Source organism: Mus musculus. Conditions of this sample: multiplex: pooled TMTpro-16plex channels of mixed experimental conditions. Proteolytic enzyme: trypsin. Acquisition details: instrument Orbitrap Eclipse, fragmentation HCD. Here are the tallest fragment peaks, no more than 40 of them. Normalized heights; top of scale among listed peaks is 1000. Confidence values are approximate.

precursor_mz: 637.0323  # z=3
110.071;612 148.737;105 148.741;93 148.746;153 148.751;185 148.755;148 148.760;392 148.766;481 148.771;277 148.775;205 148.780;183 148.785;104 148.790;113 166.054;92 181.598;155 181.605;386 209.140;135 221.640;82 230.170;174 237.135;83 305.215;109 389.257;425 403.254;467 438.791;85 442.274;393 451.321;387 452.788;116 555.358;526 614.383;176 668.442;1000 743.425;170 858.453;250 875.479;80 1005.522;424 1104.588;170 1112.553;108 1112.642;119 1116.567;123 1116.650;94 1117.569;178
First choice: (+304.21)-HLLHVFDEYK(+304.21)
Confidence: very high, 99%
Competing matches: none close
Mods: a TMTpro tag on the N-terminus and a TMTpro tag on K10
Molecular formula: C78[13C]14H139N17[15N]4O22
Theoretical neutral mass: 1908.0755 Da
Precursor error: -0.2 ppm
Intensity explained: 53%
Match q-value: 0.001
From protein: Annexin A4 (Anxa4, P97429)
Observed mass: 1908.075 Da
Order taken from the database: none
Ions assigned:
- y1, 451.321
- y2, 614.383
- y3, 743.425
- y4, 858.453
- y5, 1005.522
- y6, 1104.588
- b1, 442.274
- b1²⁺, 221.640
- b2, 555.358
- b3, 668.442
- b4²⁺, 403.254
- b5²⁺, 452.788
- internal HV-CO, 209.140
- internal HV, 237.135
- imm H, 110.071
- intact tag, 305.215